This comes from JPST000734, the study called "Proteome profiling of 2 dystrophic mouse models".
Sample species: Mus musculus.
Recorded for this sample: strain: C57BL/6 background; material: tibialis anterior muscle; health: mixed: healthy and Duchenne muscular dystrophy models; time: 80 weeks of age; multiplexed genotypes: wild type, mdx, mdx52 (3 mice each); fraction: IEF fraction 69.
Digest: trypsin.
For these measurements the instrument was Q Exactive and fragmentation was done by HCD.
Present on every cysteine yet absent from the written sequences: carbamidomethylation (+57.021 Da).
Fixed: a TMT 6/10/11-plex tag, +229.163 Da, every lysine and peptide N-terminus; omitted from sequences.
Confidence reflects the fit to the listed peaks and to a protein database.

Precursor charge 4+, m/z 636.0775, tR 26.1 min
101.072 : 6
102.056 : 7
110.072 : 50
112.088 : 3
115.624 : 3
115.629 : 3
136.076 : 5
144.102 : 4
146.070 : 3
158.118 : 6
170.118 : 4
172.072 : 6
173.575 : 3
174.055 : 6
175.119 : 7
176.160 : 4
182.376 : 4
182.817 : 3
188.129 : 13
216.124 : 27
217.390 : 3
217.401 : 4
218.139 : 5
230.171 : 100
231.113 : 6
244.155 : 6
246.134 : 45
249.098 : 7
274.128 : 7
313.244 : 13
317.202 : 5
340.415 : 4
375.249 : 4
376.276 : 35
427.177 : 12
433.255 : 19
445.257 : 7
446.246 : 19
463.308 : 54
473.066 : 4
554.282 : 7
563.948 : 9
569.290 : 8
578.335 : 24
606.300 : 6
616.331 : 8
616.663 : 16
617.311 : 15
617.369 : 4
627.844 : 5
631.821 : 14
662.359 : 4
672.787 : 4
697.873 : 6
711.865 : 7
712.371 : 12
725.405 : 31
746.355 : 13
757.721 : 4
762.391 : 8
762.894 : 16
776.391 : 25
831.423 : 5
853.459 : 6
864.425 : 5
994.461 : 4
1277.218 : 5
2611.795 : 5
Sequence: SENGETW[Dioxidation]KEHQFDSK
Confidence in the match: 0.85
Molecular formula: C102[13C]12H172N25[15N]3O37
Mass error: +2.2 ppm
Source protein: Ankyrin-3 (Ank3, G5E8K5)
Assignments: 230.17: intact tag, 463.31: y2, 110.07: immonium H, 376.28: y1, 725.41: y4, 776.39: b9++, 578.34: y3, 446.25: b2, 617.31: b4, 631.82: parent-NH3++++, 746.36: b5, 102.06: immonium E, 711.87: b8++, 606.30: b11+++, 101.07: immonium Q, 853.46: y5, 317.20: b1